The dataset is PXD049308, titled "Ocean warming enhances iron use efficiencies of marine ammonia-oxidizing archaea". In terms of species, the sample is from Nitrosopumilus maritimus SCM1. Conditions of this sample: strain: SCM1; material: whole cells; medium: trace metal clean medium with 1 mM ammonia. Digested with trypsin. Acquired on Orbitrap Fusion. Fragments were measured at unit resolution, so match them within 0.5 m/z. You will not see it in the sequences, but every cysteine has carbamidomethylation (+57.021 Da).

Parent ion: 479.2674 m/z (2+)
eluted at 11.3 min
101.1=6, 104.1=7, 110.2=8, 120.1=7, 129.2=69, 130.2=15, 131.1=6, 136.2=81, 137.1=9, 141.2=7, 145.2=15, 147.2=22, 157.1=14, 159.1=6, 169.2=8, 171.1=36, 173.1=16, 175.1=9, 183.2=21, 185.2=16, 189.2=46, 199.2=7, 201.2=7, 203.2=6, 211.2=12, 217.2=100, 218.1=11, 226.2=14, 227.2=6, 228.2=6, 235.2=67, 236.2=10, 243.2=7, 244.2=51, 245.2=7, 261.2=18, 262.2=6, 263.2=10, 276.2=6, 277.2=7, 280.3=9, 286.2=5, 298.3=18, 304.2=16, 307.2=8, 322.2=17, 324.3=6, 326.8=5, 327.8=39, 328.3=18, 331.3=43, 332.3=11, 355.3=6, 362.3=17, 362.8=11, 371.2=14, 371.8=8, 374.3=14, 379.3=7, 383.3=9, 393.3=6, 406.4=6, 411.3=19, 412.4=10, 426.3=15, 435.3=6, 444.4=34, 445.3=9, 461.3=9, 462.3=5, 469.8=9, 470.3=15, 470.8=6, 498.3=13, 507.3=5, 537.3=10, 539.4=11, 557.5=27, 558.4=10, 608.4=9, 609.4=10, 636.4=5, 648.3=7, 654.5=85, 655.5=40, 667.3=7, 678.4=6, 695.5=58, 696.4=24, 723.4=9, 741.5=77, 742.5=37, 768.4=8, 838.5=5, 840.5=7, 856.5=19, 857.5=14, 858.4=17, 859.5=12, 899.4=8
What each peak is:
147.2,y1 +K
244.2,y2 +P
331.3,y3 +S
444.4,y4 +L
557.5,y5 +I
654.5,y6 +P
327.8,y6^2
741.5,y7 +S
856.5,y8 +D
217.2,b2 +TD
304.2,b3 +S
129.2,y1-H2O
226.2,y2-H2O
426.3,y4-H2O
636.4,y6-H2O
838.5,y8-H2O
199.2,b2-H2O
286.2,b3-H2O
383.3,b4-H2O
609.4,b6-H2O
189.2,a2
276.2,a3
470.3,parent-H2O^2
445.3,y4 M+1
558.4,y5 M+1
655.5,y6 M+1
742.5,y7 M+1
Candidate: TDSPILSPK
Estimated confidence: 99%
PTMs: none
Elemental formula: C42H72N10O15
Mass error: +2.5 ppm
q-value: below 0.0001
Observed mass: 956.520 Da
Stretches of unproven order: none